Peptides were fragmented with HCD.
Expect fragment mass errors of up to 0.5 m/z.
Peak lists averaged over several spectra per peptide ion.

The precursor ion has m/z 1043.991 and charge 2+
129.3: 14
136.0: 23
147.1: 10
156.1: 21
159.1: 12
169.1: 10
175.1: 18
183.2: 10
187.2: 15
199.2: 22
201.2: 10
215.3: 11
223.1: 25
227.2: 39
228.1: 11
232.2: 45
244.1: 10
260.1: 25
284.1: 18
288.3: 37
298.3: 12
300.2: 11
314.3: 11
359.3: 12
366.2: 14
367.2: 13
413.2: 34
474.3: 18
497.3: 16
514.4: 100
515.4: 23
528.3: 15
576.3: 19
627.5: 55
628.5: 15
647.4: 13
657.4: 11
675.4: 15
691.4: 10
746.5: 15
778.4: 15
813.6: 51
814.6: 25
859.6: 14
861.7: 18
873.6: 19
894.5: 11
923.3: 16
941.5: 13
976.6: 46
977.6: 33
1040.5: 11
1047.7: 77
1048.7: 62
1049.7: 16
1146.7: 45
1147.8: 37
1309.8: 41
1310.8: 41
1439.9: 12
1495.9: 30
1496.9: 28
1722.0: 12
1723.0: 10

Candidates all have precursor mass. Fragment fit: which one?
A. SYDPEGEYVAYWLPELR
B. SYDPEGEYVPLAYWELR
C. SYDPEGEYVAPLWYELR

A

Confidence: 0.99
Peak assignments:
159.1 Imm-W
175.1 y1
223.1 a2
288.3 y2
366.2 b3
497.3 y4-NH3
514.4 y4
515.4 y4 isotope
627.5 y5
628.5 y5 isotope
778.4 b7
813.6 y6
814.6 y6 isotope
861.7 y14^2+
941.5 b8
976.6 y7
977.6 y7 isotope
1040.5 b9
1047.7 y8
1048.7 y8 isotope
1146.7 y9
1147.8 y9 isotope
1309.8 y10
1310.8 y10 isotope
1495.9 y12
1496.9 y12 isotope
1722.0 y14
1723.0 y14 isotope